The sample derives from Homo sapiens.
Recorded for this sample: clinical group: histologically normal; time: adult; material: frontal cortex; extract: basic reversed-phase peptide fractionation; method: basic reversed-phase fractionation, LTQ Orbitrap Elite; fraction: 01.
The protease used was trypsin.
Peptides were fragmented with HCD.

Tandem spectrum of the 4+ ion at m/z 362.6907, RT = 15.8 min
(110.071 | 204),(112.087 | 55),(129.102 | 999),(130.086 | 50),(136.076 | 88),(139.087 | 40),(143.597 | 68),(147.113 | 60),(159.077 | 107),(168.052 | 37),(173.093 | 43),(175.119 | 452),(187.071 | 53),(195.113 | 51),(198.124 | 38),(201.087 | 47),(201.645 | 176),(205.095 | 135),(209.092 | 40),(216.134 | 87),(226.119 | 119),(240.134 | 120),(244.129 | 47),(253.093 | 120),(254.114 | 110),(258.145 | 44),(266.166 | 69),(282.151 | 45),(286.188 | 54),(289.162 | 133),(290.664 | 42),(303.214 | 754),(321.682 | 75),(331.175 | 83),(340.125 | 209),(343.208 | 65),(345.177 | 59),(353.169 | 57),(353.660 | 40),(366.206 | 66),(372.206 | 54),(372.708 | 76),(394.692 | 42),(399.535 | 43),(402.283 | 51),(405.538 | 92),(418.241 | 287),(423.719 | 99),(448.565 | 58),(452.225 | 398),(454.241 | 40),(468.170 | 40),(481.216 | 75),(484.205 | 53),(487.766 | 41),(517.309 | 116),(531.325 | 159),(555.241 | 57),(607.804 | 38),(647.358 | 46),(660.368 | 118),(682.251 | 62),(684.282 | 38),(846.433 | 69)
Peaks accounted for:
* 175.119 = y1+ +R
* 303.214 = y2+ +K
* 418.241 = y3+ +D
* 531.325 = y4+ +L
* 266.166 = y4++
* 660.368 = y5+ +E
* 366.206 = y6++ +A
* 846.433 = y7+ +D
* 423.719 = y7++
* 487.766 = y8++ +K
* 454.241 = y11+++ +KEE
* 216.134 = b2+ +SK
* 345.177 = b3+ +E
* 173.093 = b3++
* 394.692 = b7++
* 286.188 = y2-NH3+
* 143.597 = y2-NH3++
* 321.682 = y5-H2O++
* 607.804 = y10-H2O++
* 198.124 = b2-H2O+
* 112.087 = imm. R-NH3
Sequences that fit:
* SKEEKDAELDKR - near certain
Modified residues: none | Calculated monoisotopic mass: 1446.7314 Da | Error: +1.6 ppm | Matched intensity: 37% | Protein's organism: Homo sapiens | Order not shown by the fragments: none